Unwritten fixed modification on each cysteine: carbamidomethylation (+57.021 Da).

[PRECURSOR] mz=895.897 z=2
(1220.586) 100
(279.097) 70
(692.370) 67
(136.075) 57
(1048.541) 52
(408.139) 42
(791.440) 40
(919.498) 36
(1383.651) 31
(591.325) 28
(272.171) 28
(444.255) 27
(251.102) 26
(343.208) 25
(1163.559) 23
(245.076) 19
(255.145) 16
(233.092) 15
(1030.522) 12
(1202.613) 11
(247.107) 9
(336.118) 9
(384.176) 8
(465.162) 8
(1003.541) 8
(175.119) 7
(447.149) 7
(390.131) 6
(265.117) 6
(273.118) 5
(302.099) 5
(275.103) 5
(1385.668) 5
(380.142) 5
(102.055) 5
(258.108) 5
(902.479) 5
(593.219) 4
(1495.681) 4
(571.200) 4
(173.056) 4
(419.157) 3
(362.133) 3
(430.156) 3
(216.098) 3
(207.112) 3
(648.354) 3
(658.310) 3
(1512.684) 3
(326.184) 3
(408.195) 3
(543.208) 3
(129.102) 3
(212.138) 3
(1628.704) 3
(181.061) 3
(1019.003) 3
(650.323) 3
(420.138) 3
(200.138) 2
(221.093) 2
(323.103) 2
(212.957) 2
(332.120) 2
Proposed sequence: YDEYGDEQVTFTAPR, 0.99
Chemical formula: C79H111N19O29
Observed mass: 1789.779 Da
Order not shown by the fragments: Y1-D2
Peak identities: Imm-E (102.055), Imm-Y (136.075), internal-GD (173.056), y1+ (175.119), internal-YG (221.093), internal-DE (245.076), a2+ (251.102), y2-NH3+ (255.145), internal-EQ (258.108), y2+ (272.171), b2+ (279.097), internal-GDE (302.099), y3-NH3+ (326.184), internal-YGD (336.118), y3+ (343.208), a3+ (380.142), b3-H2O+ (390.131), b3+ (408.139), internal-GDEQ (430.156), y4+ (444.255), internal-DEYG (465.162), a4+ (543.208), b4+ (571.200), y5+ (591.325), y6+ (692.370), y7+ (791.440), y8-NH3+ (902.479), y8+ (919.498), y9-H2O+ (1030.522), y9+ (1048.541), y10+ (1163.559), y11+ (1220.586), y12+ (1383.651), y13+ (1512.684)

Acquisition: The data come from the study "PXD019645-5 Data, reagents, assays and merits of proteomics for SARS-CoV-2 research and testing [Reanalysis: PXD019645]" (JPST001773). Deep-scale proteomes of cell line models used in SARS-CoV-2 research (Calu-3, Caco-2, ACE2-transfected A549, Vero E6) and proteome changes upon viral infection of Vero E6 cells, reanalysed here. Proteolytic enzyme: trypsin. Data were collected on Orbitrap Fusion Lumos.